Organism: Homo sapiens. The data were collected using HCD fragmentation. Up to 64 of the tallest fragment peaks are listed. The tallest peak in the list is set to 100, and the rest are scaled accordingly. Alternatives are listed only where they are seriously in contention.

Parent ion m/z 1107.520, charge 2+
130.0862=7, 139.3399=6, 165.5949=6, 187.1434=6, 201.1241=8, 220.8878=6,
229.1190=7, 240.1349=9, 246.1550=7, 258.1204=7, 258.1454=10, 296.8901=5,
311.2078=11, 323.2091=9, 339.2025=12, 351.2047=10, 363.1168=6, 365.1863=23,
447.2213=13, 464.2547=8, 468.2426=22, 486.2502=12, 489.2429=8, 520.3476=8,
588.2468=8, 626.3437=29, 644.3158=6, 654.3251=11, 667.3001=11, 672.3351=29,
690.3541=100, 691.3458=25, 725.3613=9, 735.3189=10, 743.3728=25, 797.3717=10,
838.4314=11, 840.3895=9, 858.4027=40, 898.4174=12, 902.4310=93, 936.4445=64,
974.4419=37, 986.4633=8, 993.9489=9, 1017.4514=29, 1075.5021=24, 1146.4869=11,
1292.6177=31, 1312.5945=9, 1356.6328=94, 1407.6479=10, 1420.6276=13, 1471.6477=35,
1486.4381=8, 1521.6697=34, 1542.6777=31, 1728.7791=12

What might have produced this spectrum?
{"VGTVEWADPIEDPDPEVM(ox)AK": "99%"}

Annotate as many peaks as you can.
130.0862 y1-NH3; 201.1241 y2-NH3; 229.1190 int(VE); 240.1349 b3-H2O; 258.1454 b3; 339.2025 b4-H2O; 365.1863 y3; 447.2213 y4-NH3; 464.2547 y4; 468.2426 b5-H2O; 486.2502 b5; 654.3251 b6-H2O; 672.3351 b6; 690.3541 y6; 725.3613 b7-H2O; 743.3728 b7; 838.4314 y8-CH4SO; 840.3895 b8-H2O; 858.4027 b8; 902.4310 y8; 1017.4514 y9; 1146.4869 y10; 1312.5945 b12; 1356.6328 y12; 1471.6477 y13; 1542.6777 y14; 1728.7791 y15

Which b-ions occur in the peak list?
b3, b5, b6, b7, b8 and b12.

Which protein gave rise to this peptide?
Heterogeneous nuclear ribonucleoprotein Q (SYNCRIP, O60506), residues 317 to 336.

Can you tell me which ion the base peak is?
Ion y6 is the peak at m/z 690.3541: the last 6 residues (PEVMAK), charge 1+.